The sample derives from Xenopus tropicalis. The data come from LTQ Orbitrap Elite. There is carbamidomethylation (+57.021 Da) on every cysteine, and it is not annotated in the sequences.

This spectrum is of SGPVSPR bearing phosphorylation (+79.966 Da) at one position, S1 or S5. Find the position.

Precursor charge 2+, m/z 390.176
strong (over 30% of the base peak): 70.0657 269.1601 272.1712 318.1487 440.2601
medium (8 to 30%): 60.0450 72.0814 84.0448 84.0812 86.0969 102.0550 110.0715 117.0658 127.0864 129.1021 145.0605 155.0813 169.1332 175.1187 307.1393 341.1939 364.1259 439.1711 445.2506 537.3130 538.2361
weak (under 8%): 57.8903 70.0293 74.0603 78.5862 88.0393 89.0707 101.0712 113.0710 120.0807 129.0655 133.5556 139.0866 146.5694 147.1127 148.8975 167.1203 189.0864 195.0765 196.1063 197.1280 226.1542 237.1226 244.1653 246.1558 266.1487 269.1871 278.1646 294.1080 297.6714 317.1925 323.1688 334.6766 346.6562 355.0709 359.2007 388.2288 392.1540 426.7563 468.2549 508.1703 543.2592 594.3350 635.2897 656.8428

Judged by b2 at 145.0605, y5++ at 318.1487 and y3 at 439.1711, the fit is to S5 and not to S1. S5 carries the modification: SGPVS(+79.97)PR.

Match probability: 99%
Fragment annotation: {"60.0450": "a1", "70.0657": "imm. P", "72.0814": "imm. V", "117.0658": "a2", "127.0864": "int(GP-CO)", "145.0605": "b2", "155.0813": "int(GP)", "169.1332": "int(PV-CO)", "175.1187": "y1", "197.1280": "int(PV)", "269.1601": "y5-H3PO4++", "272.1712": "y2", "297.6714": "y6-H3PO4++", "318.1487": "y5++", "323.1688": "b4-H2O", "346.6562": "y6++", "364.1259": "int(PVS(+79.97))", "439.1711": "y3", "440.2601": "y4-H3PO4", "537.3130": "y5-H3PO4", "538.2361": "y4", "594.3350": "y6-H3PO4", "635.2897": "y5"}